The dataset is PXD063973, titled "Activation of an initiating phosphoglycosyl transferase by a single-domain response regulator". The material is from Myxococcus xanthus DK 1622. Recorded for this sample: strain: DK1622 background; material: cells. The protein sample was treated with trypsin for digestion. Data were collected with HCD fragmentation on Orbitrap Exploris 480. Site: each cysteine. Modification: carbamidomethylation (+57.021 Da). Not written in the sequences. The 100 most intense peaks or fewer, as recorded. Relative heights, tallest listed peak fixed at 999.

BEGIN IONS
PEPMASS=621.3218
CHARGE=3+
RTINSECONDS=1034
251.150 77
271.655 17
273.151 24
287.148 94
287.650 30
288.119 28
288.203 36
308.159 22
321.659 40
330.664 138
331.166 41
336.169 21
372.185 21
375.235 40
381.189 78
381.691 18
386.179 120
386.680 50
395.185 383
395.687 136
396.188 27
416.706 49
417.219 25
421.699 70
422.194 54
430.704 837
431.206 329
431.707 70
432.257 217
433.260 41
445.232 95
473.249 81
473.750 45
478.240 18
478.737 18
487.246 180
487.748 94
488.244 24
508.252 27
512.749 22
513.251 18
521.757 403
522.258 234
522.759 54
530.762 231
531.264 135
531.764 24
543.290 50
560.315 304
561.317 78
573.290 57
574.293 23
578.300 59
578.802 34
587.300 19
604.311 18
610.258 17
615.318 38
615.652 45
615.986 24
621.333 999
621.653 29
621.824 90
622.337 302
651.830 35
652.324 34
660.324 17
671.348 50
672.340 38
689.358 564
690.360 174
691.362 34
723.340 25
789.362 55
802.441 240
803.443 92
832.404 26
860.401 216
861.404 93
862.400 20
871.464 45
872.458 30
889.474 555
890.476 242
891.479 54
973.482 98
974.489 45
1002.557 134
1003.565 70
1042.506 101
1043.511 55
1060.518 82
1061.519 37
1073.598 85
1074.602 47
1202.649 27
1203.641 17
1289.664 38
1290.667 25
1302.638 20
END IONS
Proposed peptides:
1) HLGHQSEALSIEQGSLR	99%
Formula: C78H128N26O27; Theoretical neutral mass: 1860.9442 Da; Error: -0.3 ppm; Intensity explained: 80%; Bonds covered: 13 of 16; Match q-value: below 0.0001; Protein match: Rhs element Vgr family protein (MXAN_4800, Q1D312); Protein's organism: Myxococcus xanthus; Order not fixed by the main ion series: H1-L2, G3-H4, L16-R17
Interpreted peaks:
| m/z | ion |
|---|---|
| 430.704 | b8++ |
| 689.358 | y6 |
| 889.474 | y8 |
| 521.757 | b10-H2O++ |
| 395.185 | b7++ |
| 431.206 | b8++ M+1 |
| 560.315 | y5 |
| 890.476 | y8 M+1 |
| 802.441 | y7 |
| 522.258 | b10-H2O++ M+1 |
| 530.762 | b10++ |
| 432.257 | y4 |
| 860.401 | b8 |
| 487.246 | b9++ |
| 690.360 | y6 M+1 |
| 330.664 | b6++ |
| 395.687 | b7++ M+1 |
| 531.264 | b10++ M+1 |
| 1002.557 | y9 |
| 386.179 | b7-H2O++ |
| 1042.506 | b10-H2O |
| 973.482 | b9 |
| 445.232 | b4 |
| 487.748 | b9++ M+1 |
| 287.148 | b5++ |
| 861.404 | b8 M+1 |
| 803.443 | y7 M+1 |
| 1073.598 | y10 |
| 1060.518 | b10 |
| 561.317 | y5 M+1 |
| 251.150 | b2 |
| 431.707 | b8++ M+2 |
| 421.699 | b8-H2O++ |
| 1003.565 | y9 M+1 |
| 578.300 | b11-H2O++ |
| 573.290 | b5 |
| 789.362 | b7 |
| 1043.511 | b10-H2O M+1 |
| 422.194 | b8-NH3++ |
| 522.759 | b10-H2O++ M+2 |
| 891.479 | y8 M+2 |
| 543.290 | y5-NH3 |
| 671.348 | y6-H2O |
| 386.680 | b7-H2O++ M+1 |
| 1074.602 | y10 M+1 |
| 974.489 | b9 M+1 |
| 615.652 | prec-H2O+++ M+1 |
| 871.464 | y8-H2O |
| 433.260 | y4 M+1 |
| 331.166 | b6++ M+1 |
| 321.659 | b6-H2O++ |
| 375.235 | y3 |
| 1289.664 | y12 |
| 615.318 | prec-H2O+++ |
| 1061.519 | b10 M+1 |
| 288.203 | y2 |
| 651.830 | b12++ |
| 691.362 | y6 M+2 |
| 578.802 | b11-H2O++ M+1 |
| 287.650 | b5++ M+1 |
| 288.119 | internal SEA |
| 1202.649 | y11 |
| 396.188 | b7++ M+2 |
| 832.404 | a8 |
| 1290.667 | y12 M+1 |
| 615.986 | prec-H2O+++ M+2 |
| 531.764 | b10++ M+2 |
| 574.293 | b5 M+1 |
| 862.400 | b8 M+2 |
| 1302.638 | b12 |
| 587.300 | b11++ |
| 478.240 | b9-H2O++ |
| 478.737 | b9-H2O++ M+1 |
| 271.655 | y5-H2O++ |
| 660.324 | b6 |